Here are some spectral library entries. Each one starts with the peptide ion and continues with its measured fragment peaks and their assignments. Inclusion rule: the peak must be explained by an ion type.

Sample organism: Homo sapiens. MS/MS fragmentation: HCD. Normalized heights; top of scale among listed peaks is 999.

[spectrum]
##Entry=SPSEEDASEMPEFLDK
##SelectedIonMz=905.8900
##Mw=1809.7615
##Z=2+
102.055=156 imm. E
120.081=835 imm. F
129.103=276 y1-H2O
147.113=265 y1
157.097=553 a2
185.093=449 b2
199.072=114 SE-H2O internal
217.082=302 SE internal
227.102=133 PE internal
262.140=372 y2
272.124=155 b3
314.137=107 PSE internal
375.226=120 y3
401.170=364 b4
443.175=121 PSEE internal
522.294=325 y4
530.209=133 b5
730.383=113 y6-H2O
748.387=999 y6
862.384=109 y15++
879.435=507 y7
896.891=145 parent-H2O++
1008.472=144 y8
1095.490=518 y9
1166.540=301 y10
1281.566=380 y11
1410.612=324 y12
1626.687=165 y14
Confidence: high, 99%

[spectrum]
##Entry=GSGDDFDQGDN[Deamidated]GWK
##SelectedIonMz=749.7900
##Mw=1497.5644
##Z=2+
101.071=109 imm. Q
117.066=109 a2
120.081=343 imm. F
127.050=135 b2-H2O
129.103=117 y1-H2O
130.086=158 y1-NH3
145.061=374 b2
147.113=352 y1
159.092=161 imm. W
184.072=367 b3-H2O
288.082=470 GDD internal
317.109=351 b4
333.188=98 y2
375.116=102 SGDD internal
390.213=415 y3
414.126=156 b5-H2O
432.134=86 b5
505.236=339 y4
677.287=999 y6
788.327=287 y7-NH3
805.342=332 y7
920.377=844 y8
1067.429=421 y9
1182.466=113 y10
1183.475=130 y10 M+1
Confidence: high, 99%